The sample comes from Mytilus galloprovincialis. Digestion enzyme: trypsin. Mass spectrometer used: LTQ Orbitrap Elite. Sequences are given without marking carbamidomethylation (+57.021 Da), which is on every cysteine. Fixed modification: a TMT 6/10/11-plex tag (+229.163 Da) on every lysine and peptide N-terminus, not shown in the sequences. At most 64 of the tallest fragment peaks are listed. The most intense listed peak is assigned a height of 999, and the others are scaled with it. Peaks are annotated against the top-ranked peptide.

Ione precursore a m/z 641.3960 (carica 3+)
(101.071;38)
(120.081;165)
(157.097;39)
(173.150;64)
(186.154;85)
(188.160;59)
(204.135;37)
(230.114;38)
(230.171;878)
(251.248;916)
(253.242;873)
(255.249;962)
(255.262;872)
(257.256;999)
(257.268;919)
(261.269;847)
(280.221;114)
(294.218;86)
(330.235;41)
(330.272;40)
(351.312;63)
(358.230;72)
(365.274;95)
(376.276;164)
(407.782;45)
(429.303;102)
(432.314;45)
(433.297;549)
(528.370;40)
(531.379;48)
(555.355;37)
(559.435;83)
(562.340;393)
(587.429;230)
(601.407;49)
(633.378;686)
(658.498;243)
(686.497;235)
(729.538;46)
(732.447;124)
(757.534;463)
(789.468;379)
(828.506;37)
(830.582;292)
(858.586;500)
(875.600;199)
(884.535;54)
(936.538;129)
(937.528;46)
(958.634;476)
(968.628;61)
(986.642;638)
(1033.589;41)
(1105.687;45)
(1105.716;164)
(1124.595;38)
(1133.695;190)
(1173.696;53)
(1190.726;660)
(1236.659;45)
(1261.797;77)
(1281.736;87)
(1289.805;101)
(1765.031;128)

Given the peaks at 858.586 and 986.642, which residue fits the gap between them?
The residue matching the gap of 128.056 is glutamine (Q), residue mass 128.059.

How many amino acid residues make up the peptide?
Number of residues: 12.

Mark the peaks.
y(1) at 376.276, y(2) at 433.297, y(3) at 562.340, y(4) at 633.378, y(5) at 732.447, y(6) at 789.468, y(7) at 936.538, b(1) at 587.429, b(1)²⁺ at 294.218, b(2) at 686.497, b(3) at 757.534, b(4) at 858.586, b(5) at 986.642, b(7) at 1190.726, b(8) at 1289.805, b(5)-H2O at 968.628, b(7)-NH3 at 1173.696, a(1) at 559.435, a(2) at 658.498, a(3) at 729.538, a(4) at 830.582, a(8) at 1261.797, Imm-Q at 101.071, Imm-F at 120.081, whole tag at 230.171

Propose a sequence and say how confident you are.
#1 KVATQFGVAEGK (99%)

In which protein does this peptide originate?
ATP synthase-coupling factor 6, mitochondrial (MGAL_10B092373A, A0A8B6GBE6), residues 81 to 92; number of other genes with the same peptide: 1.

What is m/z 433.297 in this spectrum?
m/z 433.297: y(2), the last 2 residues (GK), charge 1+.